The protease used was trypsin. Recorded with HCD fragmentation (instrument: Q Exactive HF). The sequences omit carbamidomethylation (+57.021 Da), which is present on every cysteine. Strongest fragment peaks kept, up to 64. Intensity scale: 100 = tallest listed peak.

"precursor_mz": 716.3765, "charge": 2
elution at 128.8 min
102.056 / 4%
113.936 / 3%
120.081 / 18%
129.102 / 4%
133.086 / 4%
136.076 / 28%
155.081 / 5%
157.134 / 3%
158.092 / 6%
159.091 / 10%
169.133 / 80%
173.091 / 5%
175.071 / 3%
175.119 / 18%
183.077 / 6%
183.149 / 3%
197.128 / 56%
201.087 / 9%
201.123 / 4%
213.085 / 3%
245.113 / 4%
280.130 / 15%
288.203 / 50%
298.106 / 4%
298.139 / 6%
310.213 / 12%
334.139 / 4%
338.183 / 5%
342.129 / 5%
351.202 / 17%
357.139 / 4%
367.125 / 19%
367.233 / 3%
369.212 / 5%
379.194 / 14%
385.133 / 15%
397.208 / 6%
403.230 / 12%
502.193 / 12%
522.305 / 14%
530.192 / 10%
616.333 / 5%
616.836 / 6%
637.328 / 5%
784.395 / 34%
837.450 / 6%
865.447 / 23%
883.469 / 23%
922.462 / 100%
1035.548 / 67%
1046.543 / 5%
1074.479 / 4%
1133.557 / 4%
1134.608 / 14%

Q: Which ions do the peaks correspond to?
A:
175.119  y1+
288.203  y2+
403.230  y3+
865.447  y7+
922.462  y8+
1035.548  y9+
1134.608  y10+
616.333  y11++
201.087  b2+
298.139  b3+
397.208  b4+
158.092  y1-NH3+
183.077  b2-H2O+
280.130  b3-H2O+
379.194  b4-H2O+
102.056  a1+
173.091  a2+
369.212  a4+
169.133  int PV-CO
197.128  int PV
201.123  int SI
310.213  int PVI
367.233  int PVIG
120.081  immonium F
616.836  y11++ M+1

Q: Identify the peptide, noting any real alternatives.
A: EAPVIGFSIDDLR 99%

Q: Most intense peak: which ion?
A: m/z 922.462 is identified as y8+, representing the last 8 residues (GFSIDDLR), charge 1+.

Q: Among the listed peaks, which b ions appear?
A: b2, b3 and b4.

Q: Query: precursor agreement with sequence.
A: The m/z calculates to 716.3775, so the error is -1.5 ppm.

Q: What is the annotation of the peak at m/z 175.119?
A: Peak m/z 175.119 -> y1+: the last residue (R), charge 1+.